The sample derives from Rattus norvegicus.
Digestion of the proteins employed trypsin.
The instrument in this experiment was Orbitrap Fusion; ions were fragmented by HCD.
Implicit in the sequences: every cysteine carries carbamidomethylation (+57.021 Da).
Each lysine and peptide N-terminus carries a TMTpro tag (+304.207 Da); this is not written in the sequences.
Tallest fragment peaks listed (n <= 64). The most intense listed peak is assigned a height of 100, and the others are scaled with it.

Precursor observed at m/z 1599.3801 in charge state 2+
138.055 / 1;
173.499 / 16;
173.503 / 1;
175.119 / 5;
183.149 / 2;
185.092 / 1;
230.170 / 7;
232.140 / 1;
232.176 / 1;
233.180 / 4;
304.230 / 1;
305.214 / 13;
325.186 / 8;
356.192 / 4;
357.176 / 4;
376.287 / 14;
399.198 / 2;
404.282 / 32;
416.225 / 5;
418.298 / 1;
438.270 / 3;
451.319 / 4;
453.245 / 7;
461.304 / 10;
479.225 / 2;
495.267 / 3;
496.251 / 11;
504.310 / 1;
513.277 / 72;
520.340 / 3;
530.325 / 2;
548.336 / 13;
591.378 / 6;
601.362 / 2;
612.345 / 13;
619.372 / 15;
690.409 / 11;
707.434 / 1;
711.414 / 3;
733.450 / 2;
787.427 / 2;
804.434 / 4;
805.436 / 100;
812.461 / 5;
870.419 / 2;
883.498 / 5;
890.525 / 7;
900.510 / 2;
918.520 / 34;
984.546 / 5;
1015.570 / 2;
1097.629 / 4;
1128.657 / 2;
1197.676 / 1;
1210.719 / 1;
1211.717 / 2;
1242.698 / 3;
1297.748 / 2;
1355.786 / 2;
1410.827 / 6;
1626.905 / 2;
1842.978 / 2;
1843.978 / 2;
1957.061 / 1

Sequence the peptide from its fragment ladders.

The precursor m/z of 1599.3801 at charge 2+ translates to a neutral mass of 3196.746 Da.

Reading from the C-terminal end, the y series starts at water plus a proton (19.018):
y1 175.119: +156.101 = R
y2 232.140: +57.021 = G
y4 416.225: +184.085 = a mass that would fit P + S
y5 513.277: +97.052 = P
y6 612.345: +99.068 = V
y7 711.414: +99.069 = V
y8 812.461: +101.047 = T
y9 883.498: +71.037 = A
y10 984.546: +101.048 = T
y11 1097.629: +113.083 = L/I
y12 1210.719: +113.090 = L/I
y13 1297.748: +87.029 = S
y14 1410.827: +113.079 = L/I
y16 1626.905: +216.078 = a mass that would fit D + T, or E + S
y18 1842.978: +216.073 = a mass that would fit D + T, or E + S
The last y ion falls 1354.77 short of MH+, which corresponds to a gap (residues unknown)

b ions read from the N-terminal end; the starting point is a proton (1.007):
b1 404.282: +403.275 = V with the terminal +304.21
b2 461.304: +57.022 = G
b3 548.336: +87.032 = S
b4 619.372: +71.036 = A
b5 690.409: +71.037 = A
b6 805.436: +115.027 = D
b7 918.520: +113.084 = L/I
b8 1015.570: +97.050 = P
b9 1128.657: +113.087 = L/I
b10 1242.698: +114.041 = N
b11 1355.786: +113.088 = L/I

Reading, N- to C-terminus: VGSAADLPLNL[216.073][216.078]LSLLTATVVP[184.085]GR (unresolved stretches are given as masses). Leu and Ile weigh the same, so both are written L.

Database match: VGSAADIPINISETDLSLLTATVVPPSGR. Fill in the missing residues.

Gap 216.073 -> SE (216.075)
Gap 216.078 -> TD (216.075)
Gap 184.085 -> PS (184.085)
Whole peptide: calculated 3196.752 Da, measured 3196.746.

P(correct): 0.99
Matched peaks:
| m/z | ion |
|---|---|
| 175.119 | y1 |
| 232.140 | y2 |
| 416.225 | y4 |
| 513.277 | y5 |
| 612.345 | y6 |
| 711.414 | y7 |
| 812.461 | y8 |
| 883.498 | y9 |
| 984.546 | y10 |
| 1097.629 | y11 |
| 1210.719 | y12 |
| 1297.748 | y13 |
| 1410.827 | y14 |
| 1626.905 | y16 |
| 1842.978 | y18 |
| 404.282 | b1 |
| 461.304 | b2 |
| 548.336 | b3 |
| 619.372 | b4 |
| 690.409 | b5 |
| 805.436 | b6 |
| 918.520 | b7 |
| 1015.570 | b8 |
| 1128.657 | b9 |
| 1242.698 | b10 |
| 1355.786 | b11 |
| 399.198 | y4-NH3 |
| 495.267 | y5-H2O |
| 496.251 | y5-NH3 |
| 530.325 | b3-H2O |
| 601.362 | b4-H2O |
| 787.427 | b6-H2O |
| 900.510 | b7-H2O |
| 376.287 | a1 |
| 520.340 | a3 |
| 591.378 | a4 |
| 890.525 | a7 |
| 185.092 | int. PS |
| 325.186 | int. PIN |
| 438.270 | int. IPIN |
| 305.214 | intact tag |
| 1843.978 | y18 13C |